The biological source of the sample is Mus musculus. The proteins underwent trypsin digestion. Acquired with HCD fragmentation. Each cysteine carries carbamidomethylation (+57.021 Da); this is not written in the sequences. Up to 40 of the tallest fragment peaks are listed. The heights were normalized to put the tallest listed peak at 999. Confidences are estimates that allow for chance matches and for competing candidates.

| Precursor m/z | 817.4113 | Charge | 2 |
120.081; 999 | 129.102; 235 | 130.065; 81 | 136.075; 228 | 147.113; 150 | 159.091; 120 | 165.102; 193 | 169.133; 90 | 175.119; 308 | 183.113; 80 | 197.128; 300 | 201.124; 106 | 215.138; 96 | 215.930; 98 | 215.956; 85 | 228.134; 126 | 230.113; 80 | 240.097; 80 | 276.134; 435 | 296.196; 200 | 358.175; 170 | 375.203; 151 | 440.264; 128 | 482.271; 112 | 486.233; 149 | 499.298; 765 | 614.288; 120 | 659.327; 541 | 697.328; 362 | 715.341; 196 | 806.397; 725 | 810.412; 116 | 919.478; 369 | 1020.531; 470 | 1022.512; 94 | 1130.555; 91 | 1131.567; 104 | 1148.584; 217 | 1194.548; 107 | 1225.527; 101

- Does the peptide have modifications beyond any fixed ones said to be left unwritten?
  Yes; cyclisation to pyroglutamate on the N-terminus.

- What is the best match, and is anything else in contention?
  [-17.0265]-QVFQQTLFCPGGLR
Certainty: very strong, 99%

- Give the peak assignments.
  175.119 y_1; 499.298 y_5; 659.327 y_6; 806.397 y_7; 919.478 y_8; 1020.531 y_9; 1148.584 y_10; 358.175 b_3; 486.233 b_4; 614.288 b_5; 715.341 b_6; 482.271 y_5-17; 1131.567 y_10-17; 697.328 b_6-18; 810.412 b_7-18; 183.113 a_2; 197.128 internal TL-18; 215.138 internal TL; 228.134 internal GGL; 230.113 internal QT; 276.134 internal FQ; 375.203 internal VFQ; 120.081 immonium F